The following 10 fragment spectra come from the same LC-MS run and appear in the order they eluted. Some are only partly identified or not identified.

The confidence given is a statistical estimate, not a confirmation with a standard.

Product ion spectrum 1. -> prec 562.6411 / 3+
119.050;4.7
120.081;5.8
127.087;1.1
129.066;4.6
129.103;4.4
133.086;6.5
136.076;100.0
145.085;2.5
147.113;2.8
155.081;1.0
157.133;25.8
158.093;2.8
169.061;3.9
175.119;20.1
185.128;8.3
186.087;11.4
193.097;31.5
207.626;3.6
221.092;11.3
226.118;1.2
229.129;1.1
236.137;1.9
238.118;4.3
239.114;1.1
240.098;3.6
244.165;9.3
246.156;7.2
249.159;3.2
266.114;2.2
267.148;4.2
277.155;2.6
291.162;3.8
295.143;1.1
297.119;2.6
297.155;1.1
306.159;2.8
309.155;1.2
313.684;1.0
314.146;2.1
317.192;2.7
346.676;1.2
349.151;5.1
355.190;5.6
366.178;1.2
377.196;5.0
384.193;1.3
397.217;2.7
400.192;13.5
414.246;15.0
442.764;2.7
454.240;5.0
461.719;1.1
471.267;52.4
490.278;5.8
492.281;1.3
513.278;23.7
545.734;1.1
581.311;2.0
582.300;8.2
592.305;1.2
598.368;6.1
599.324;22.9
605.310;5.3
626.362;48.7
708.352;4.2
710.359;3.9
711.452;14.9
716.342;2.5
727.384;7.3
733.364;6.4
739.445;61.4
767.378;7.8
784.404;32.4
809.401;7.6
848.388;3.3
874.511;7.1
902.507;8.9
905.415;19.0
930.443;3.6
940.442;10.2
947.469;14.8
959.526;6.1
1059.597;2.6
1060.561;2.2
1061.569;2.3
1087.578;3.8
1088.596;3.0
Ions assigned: int. GP-CO 127.09 | Imm-Y 136.08 | int. GP 155.08 | y1-NH3 158.09 | y1 175.12 | int. GQ 186.09 | int. YG-CO 193.10 | y4++ 207.63 | int. YG 221.09 | int. GPA 226.12 | y2-NH3 229.13 | y5++ 236.14 | y2 246.16 | int. LY-CO 249.16 | int. LY 277.16 | int. GPAA 297.16 | b5++ 313.68 | int. GQQ 314.15 | y3 317.19 | int. YGQ 349.15 | y8-NH3++ 384.19 | y4-NH3 397.22 | b3 400.19 | y4 414.25 | y5-NH3 454.24 | y5 471.27 | b4 513.28 | y6-NH3 582.30 | a5 598.37 | y6 599.32 | b5 626.36 | y7-NH3 710.36 | a6 711.45 | y7 727.38 | b6 739.45 | y8-NH3 767.38 | y8 784.40 | a7 874.51 | b7 902.51 | y9-NH3 930.44 | y9 947.47 | b8 959.53 | a9 1059.60 | y10 1060.56 | y10 M+1 1061.57 | b9 1087.58
Sequence: (cam)-RADILLYGQQGPAAR
Confidence in the match: weak, 40%
Could also be: RAD(cam)ILLYGQQGPAAR (very weak, 30%); anything else (very weak, 30%)
The doubt is over which residue is modified.

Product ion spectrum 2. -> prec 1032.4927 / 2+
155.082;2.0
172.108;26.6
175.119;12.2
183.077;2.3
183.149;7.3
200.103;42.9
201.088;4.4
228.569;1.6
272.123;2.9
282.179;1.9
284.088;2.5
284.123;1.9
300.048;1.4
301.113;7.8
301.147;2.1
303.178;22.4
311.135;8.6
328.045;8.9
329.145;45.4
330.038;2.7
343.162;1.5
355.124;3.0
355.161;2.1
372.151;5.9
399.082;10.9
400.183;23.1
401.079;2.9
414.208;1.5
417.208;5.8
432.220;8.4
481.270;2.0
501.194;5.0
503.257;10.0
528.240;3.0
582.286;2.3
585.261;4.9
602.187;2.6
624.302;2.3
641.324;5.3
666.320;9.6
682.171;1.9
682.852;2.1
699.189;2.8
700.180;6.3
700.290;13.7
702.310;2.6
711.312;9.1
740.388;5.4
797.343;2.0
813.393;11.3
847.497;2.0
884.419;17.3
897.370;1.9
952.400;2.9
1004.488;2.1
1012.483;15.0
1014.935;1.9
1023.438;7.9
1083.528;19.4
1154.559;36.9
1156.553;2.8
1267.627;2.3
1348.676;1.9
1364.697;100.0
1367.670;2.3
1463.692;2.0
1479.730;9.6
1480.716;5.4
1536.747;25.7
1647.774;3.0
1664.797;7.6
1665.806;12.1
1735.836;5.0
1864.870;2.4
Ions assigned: a2 172.11 | y1 175.12 | int. AE-H2O 183.08 | b2 200.10 | int. AE 201.09 | int. AEA 272.12 | int. PIA 282.18 | int. QGD 301.11 | a3 301.15 | y3 303.18 | b3-H2O 311.14 | b3 329.15 | int. AQGD 372.15 | b4 400.18 | y4-H2O 414.21 | y4 432.22 | y5 503.26 | b5 528.24 | b6 585.26 | y6 666.32 | y13++ 682.85 | b7 700.29 | b8 797.34 | y7 813.39 | y8 884.42 | y9 1012.48 | y10 1083.53 | y11 1154.56 | y13 1364.70 | y14 1479.73 | y15 1536.75 | y16-NH3 1647.77 | y16 1664.80 | y16 M+1 1665.81 | y17 1735.84 | y18 1864.87
Sequence: (cam)-AAEAQGDPIAAQAFYAEGAR
Confidence in the match: moderate, 70%
Could also be: anything else (very weak, 30%)

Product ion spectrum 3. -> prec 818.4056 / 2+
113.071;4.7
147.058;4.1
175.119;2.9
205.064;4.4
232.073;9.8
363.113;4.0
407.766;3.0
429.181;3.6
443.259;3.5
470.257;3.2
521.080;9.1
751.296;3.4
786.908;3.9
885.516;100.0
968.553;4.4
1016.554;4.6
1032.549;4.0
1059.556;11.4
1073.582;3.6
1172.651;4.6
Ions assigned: y1 175.12 | b2 232.07 | b3 363.11 | y9++ 443.26 | b6 751.30 | y9 885.52 | y10-CH4SO 968.55 | y10 1032.55
Sequence: (carb)-GMMQLM(ox)PATASLVAR
Confidence in the match: very weak, 35%
Could also be: anything else (moderate, 65%)

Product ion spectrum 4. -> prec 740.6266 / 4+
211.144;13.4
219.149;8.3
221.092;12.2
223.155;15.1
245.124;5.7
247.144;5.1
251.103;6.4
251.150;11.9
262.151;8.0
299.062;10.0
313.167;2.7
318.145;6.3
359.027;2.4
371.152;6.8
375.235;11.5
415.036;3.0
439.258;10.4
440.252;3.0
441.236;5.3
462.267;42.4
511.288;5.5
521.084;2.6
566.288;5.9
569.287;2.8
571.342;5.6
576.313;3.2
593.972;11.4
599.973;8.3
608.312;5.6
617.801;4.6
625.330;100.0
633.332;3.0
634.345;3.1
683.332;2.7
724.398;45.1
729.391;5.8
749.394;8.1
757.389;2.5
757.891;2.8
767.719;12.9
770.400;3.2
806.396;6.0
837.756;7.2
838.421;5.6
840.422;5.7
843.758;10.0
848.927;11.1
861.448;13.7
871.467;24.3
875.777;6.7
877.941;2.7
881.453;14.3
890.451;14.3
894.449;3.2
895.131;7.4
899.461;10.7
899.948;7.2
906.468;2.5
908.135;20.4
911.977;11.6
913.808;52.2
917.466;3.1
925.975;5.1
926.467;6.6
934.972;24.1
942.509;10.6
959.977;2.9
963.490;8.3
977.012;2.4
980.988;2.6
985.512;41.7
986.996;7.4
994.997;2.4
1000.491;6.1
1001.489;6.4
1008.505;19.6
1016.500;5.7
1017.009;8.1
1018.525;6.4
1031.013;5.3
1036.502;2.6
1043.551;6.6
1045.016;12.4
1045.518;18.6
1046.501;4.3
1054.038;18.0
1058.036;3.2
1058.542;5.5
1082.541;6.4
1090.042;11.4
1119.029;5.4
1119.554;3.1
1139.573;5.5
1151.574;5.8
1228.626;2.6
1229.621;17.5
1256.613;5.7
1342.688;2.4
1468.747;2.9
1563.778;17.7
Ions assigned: int. PL 211.14 | int. FV-CO 219.15 | b2 221.09 | y2-NH3 245.12 | int. FV 247.14 | int. YS 251.10 | y2 262.15 | y5++ 313.17 | b3 318.15 | y3 375.24 | y4 462.27 | y5 625.33 | int. PLLD(cam)H 633.33 | y6 724.40 | y22+++ 843.76 | y16++ 861.45 | y7 871.47 | y23+++ 881.45 | b16++ 894.45 | y17++ 911.98 | y24+++ 913.81 | y8 942.51 | y18++ 985.51 | b18-H2O++ 1000.49 | b19-NH3++ 1036.50 | y9 1043.55 | b19++ 1045.02 | y19-NH3++ 1045.52 | y19++ 1054.04 | y22-NH3++ 1256.61 | y14 1468.75
Sequence: GYPLLD(cam)HHFTPRPGAAETAFVYSISR
Confidence in the match: very weak, 35%
Could also be: GYPLLDH(cam)HFTPRPGAAETAFVYSISR (very weak, 30%); GYPLLDHH(cam)FTPRPGAAETAFVYSISR (very weak, 10%); anything else (very weak, 25%)
The doubt is over which residue is modified.

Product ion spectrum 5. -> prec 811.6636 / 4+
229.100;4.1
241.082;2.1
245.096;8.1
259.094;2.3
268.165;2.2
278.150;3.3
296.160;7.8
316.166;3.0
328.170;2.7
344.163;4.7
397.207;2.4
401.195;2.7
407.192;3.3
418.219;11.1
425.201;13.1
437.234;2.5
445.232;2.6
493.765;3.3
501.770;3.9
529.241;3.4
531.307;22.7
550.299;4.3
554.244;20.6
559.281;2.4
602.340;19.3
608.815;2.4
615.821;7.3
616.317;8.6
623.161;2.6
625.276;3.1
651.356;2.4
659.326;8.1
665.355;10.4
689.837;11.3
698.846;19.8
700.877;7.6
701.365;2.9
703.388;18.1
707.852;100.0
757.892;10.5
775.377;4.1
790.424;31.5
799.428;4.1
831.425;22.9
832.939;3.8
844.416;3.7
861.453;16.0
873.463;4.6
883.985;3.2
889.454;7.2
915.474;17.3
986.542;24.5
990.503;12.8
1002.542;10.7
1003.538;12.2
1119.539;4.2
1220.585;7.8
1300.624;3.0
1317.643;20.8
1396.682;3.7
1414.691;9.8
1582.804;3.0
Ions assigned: none
Sequence: no peptide assigned

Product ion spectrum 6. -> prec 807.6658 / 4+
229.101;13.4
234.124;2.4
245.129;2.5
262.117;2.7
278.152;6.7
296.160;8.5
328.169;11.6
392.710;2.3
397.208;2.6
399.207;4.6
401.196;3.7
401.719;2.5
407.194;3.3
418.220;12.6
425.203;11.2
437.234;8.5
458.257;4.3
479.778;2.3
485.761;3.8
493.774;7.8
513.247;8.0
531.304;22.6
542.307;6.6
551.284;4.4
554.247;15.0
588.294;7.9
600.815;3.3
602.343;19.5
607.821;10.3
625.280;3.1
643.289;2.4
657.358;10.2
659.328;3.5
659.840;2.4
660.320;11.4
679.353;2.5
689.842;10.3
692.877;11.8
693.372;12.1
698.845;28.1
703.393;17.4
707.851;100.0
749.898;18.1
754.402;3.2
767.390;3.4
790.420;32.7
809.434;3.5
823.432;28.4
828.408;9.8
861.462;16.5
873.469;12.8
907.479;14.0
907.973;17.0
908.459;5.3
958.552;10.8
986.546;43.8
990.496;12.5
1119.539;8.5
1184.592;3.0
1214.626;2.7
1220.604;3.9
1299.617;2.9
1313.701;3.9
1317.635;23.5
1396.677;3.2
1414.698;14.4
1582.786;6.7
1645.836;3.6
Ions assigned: none
Sequence: none found

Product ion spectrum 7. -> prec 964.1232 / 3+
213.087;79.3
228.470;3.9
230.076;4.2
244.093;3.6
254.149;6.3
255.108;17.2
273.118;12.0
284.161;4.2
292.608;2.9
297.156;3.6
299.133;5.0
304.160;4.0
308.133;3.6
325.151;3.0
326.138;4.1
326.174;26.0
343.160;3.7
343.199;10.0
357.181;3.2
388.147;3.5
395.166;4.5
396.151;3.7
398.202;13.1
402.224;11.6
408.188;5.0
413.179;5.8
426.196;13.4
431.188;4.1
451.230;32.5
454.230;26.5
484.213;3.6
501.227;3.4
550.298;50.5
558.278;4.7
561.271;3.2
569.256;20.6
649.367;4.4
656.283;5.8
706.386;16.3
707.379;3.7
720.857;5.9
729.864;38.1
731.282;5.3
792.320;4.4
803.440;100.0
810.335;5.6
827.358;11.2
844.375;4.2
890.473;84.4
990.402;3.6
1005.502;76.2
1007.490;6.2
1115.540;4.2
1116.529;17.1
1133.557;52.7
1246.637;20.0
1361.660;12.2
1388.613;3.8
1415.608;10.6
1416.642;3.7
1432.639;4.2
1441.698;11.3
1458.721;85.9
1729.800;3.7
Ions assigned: none
Sequence: none found

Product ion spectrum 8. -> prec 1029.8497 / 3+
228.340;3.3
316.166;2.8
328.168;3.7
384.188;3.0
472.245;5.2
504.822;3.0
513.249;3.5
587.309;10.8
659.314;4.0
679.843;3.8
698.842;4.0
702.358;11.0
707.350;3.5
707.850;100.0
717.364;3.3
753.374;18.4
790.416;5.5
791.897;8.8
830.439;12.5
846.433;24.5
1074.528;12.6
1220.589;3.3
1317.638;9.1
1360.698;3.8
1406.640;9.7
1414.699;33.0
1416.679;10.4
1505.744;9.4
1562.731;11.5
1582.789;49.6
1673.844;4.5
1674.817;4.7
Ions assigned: none
Sequence: unknown

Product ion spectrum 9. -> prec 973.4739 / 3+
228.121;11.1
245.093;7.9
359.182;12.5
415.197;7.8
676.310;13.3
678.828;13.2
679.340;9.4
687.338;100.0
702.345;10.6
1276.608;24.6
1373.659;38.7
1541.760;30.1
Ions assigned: int. PM(ox) 245.09 | y2-H2O 359.18 | int. PM(ox)VA 415.20 | int. PM(ox)VANF 676.31 | y12++ 687.34 | b7 702.35 | y11 1276.61 | y12 1373.66 | y14 1541.76
Sequence: GMDTLALPM(ox)VANFPAPPTEEASTAIW(ox)R
Confidence in the match: very weak, 25%
Could also be: GMDTLALPM(ox)VANFPAPP(ox)TEEASTAIWR (very weak, 5%); anything else (moderate, 70%)
The doubt is over which residue is modified.

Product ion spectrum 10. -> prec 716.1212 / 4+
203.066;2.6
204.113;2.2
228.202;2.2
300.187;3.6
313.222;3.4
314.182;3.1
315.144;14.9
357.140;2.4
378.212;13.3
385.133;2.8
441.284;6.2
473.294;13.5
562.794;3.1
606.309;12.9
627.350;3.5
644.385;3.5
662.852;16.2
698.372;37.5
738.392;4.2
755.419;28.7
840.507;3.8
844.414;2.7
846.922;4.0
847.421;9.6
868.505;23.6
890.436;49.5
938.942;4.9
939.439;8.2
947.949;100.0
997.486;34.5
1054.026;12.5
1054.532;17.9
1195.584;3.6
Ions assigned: int. DS 203.07 | b3 313.22 | b5++ 314.18 | int. QW 315.14 | b6++ 378.21 | int. SN(-nh3)AE 385.13 | b4 441.28 | y4 473.29 | y9++ 562.79 | y10++ 606.31 | b5 627.35 | y11++ 662.85 | y12++ 698.37 | b6-NH3 738.39 | b6 755.42 | a7 840.51 | y15++ 846.92 | b7 868.51 | y16++ 890.44 | y17-H2O++ 938.94 | y17-NH3++ 939.44 | y17++ 947.95 | y18++ 997.49 | y19++ 1054.03 | y19++ M+1 1054.53
Sequence: KIAQWQLVDSN(-nh3)AEALSFFELDAARR
Confidence in the match: moderate, 70%
Could also be: anything else (very weak, 30%)

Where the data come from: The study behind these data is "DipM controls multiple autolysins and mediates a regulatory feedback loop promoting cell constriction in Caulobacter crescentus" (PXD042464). Sample: Caulobacter vibrioides. Sample details: strain: NA1000 derivative; material: cells; extract: anti-FLAG co-immunoprecipitation after formaldehyde crosslinking. Digested with trypsin. Run on Q Exactive Plus, fragmented with HCD.